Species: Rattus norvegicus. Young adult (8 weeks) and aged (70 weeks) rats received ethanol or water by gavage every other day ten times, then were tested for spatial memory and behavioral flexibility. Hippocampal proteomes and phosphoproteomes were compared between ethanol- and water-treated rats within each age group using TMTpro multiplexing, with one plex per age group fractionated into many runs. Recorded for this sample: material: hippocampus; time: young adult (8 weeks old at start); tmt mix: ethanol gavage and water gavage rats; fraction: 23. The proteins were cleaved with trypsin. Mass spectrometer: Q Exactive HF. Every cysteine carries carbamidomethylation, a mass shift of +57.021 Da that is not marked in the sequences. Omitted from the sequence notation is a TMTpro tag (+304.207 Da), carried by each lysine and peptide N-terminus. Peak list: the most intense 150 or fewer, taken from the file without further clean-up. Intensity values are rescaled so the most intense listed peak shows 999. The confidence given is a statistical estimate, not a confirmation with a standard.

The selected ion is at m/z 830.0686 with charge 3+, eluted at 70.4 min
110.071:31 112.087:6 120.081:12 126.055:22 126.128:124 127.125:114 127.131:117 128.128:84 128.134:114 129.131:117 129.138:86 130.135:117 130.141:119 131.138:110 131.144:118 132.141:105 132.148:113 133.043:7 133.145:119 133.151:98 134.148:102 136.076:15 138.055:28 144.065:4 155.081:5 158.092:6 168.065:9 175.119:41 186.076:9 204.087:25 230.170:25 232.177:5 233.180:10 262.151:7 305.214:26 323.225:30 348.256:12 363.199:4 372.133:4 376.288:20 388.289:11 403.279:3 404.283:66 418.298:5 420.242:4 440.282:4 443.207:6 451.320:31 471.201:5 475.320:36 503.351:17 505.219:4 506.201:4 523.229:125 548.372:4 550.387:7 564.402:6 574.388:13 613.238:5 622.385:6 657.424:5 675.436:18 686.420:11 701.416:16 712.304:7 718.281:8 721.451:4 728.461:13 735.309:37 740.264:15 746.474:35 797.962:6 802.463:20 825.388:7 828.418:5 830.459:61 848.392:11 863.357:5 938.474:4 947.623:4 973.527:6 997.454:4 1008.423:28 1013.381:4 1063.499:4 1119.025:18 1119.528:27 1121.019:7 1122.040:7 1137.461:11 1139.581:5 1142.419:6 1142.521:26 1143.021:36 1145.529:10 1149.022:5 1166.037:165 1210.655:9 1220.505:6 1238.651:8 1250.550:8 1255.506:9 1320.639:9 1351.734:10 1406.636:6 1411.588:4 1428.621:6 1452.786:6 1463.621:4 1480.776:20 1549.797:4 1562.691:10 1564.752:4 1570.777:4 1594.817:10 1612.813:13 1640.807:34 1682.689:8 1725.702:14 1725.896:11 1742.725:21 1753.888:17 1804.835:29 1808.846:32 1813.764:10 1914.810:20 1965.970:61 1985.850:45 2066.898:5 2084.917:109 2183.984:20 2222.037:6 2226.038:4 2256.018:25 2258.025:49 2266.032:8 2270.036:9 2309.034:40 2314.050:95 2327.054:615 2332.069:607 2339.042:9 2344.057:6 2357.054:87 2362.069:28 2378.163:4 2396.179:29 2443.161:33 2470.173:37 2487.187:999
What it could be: unknown
Measured neutral mass: 2487.184 Da